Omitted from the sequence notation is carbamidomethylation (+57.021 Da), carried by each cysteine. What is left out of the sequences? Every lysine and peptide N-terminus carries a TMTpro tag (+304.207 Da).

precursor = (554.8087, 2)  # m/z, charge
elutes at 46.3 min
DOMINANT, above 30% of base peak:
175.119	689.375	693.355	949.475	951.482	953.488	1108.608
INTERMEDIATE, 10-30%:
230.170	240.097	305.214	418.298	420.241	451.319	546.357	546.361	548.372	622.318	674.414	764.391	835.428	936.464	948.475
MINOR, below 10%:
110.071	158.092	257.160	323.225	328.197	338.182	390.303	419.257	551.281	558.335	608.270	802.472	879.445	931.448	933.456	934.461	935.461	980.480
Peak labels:
* 175.119 = y1 +R
* 558.335 = y6
* 689.375 = y7 +M
* 420.241 = b1 +D
* 551.281 = b2 +M
* 622.318 = b3 +A
* 693.355 = b4 +A
* 764.391 = b5 +A
* 835.428 = b6 +A
* 158.092 = y1-NH3
* 257.160 = y2-NH3
* 328.197 = y3-NH3
* 1108.608 = precursor
* 305.214 = whole tag
Sequence: DMAAAAVR
Probability correct: 99%
Elemental formula: C40[13C]7H82N12[15N]2O14S
Precursor mass error: -0.2 ppm
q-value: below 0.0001
Species: Mus musculus

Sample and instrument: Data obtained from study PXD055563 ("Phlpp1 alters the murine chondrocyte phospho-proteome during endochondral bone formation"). The sample derives from Mus musculus. The sample: material: chondrocytes; extract: total protein (unenriched); fraction: 09. The protease used was trypsin. Note that the instrument was Orbitrap Fusion Lumos.